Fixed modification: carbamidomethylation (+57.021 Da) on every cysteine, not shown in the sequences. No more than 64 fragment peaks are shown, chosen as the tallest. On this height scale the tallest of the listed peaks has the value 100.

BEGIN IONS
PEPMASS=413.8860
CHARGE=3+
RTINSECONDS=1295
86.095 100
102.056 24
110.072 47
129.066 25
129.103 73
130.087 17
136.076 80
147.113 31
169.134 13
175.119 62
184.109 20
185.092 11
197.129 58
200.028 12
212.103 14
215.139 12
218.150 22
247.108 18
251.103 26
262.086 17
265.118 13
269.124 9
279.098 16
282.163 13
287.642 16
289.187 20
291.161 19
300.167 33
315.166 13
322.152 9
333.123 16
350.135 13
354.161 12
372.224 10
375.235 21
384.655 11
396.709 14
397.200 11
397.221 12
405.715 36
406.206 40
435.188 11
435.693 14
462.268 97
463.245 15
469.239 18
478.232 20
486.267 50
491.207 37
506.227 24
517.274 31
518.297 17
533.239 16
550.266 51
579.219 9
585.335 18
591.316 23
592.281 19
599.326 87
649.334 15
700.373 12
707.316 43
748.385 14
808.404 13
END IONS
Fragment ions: 147.11 y1 +K, 218.15 y2 +A, 289.19 y3 +A, 550.27 y5 +NM(ox), 649.33 y6 +V, 591.32 b5, 129.10 y1-H2O, 130.09 y1-NH3, 372.22 y4-CH4SO, 486.27 y5-CH4SO, 533.24 y5-NH3, 585.34 y6-CH4SO, 333.12 int NM(ox)A, 350.14 int DYA, 478.23 int KDYA, 86.10 imm(L/I), 136.08 imm(Y)
Peptide candidates:
1) IKDYAVNM(ox)AAK (confidence 99%)
Modified residues: oxidation on M8; Chemical formula: C54H90N14O17S; Precursor mass error: +2.6 ppm; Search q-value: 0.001; Protein: Protein translocase subunit SecD (secD, A0A0B7H0V4); Protein positions: 46-56; Neutral mass: 1238.636 Da; Stretches of unproven order: I1-A5, N7-M8

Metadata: The sample: organism: Treponema phagedenis; material: cell pellet. Proteins were proteolysed with trypsin. The spectra were recorded on Q Exactive.